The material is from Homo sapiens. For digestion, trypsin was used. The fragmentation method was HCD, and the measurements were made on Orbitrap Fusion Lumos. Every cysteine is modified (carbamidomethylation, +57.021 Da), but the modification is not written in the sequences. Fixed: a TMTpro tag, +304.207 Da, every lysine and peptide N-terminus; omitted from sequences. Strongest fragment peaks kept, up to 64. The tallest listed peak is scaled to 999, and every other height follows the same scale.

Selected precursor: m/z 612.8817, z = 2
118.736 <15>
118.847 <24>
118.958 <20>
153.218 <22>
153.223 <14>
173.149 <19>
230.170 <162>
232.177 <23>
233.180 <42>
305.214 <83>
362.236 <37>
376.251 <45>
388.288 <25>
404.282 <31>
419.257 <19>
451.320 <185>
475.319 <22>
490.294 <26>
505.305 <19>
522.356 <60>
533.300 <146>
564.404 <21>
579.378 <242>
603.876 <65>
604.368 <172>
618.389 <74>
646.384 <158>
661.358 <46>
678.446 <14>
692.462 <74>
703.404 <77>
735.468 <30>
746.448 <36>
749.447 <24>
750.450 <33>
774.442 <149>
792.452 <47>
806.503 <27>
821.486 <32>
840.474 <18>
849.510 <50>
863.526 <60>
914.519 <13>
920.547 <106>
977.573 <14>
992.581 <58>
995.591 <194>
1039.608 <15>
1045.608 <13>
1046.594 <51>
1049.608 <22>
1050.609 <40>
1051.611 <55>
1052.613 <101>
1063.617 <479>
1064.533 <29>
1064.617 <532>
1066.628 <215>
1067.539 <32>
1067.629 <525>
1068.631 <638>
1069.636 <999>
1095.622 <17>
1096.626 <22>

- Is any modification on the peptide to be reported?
  Nope.

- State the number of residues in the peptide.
  A total of 7 residues.

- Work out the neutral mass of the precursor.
  The value is 1223.749 Da, the product of (m/z − 1.00728) and 2.

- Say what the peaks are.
  579.378 [y3], 451.320 [y1], 604.368 [p-NH3²⁺], 646.384 [b4], 774.442 [b6], 533.300 [b3], 305.214 [intact tag], 703.404 [b5], 692.462 [y4], 618.389 [a4], 603.876 [p-H2O²⁺], 522.356 [y2], 863.526 [y6], 362.236 [b1], 746.448 [a6], 806.503 [y5], 419.257 [b2], 505.305 [a3]

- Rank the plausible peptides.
  1. GGNIGAK (confidence 99%)

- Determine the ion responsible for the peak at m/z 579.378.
  Assignment for m/z 579.378: y3, i.e. the last 3 residues (GAK), charge 1+.

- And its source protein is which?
  Peroxisomal multifunctional enzyme type 2 (HSD17B4, P51659), residues 657 to 663.

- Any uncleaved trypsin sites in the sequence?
  Missed cleavages: none.

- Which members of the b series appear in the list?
  b1, b2, b3, b4, b5 and b6.